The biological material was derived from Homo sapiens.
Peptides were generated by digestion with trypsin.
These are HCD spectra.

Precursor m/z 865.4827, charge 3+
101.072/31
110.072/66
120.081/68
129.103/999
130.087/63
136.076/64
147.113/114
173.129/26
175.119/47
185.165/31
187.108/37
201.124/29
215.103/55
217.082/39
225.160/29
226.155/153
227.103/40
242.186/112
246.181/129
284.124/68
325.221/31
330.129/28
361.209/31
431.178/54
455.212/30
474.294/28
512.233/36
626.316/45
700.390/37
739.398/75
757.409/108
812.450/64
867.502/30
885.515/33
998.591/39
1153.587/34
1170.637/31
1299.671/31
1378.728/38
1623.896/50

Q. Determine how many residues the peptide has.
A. It contains 24 residues.

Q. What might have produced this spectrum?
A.
- LKTDVDVSLPKVEGDLKGPEIDVK (high)

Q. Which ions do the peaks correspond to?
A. [(129.103, "y1-H2O"), (246.181, "y2"), (147.113, "y1"), (242.186, "b2"), (757.409, "y7"), (739.398, "y7-H2O"), (284.124, "int(GPE)"), (812.450, "y15²⁺"), (130.087, "y1-NH3"), (431.178, "int(TDVD)"), (1623.896, "y15"), (626.316, "int(PKVEGD)"), (998.591, "y9"), (700.390, "y6"), (885.515, "y8"), (1170.637, "y11"), (1299.671, "y12"), (361.209, "y3"), (325.221, "b3-H2O"), (455.212, "int(PEID)"), (867.502, "y8-H2O"), (225.160, "b2-NH3"), (330.129, "int(DVD)"), (474.294, "y4")]

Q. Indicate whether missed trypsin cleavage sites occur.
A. 3: after K2, K11 and K17.

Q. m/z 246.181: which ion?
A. The ion y2 accounts for m/z 246.181: the last 2 residues (VK), charge 1+.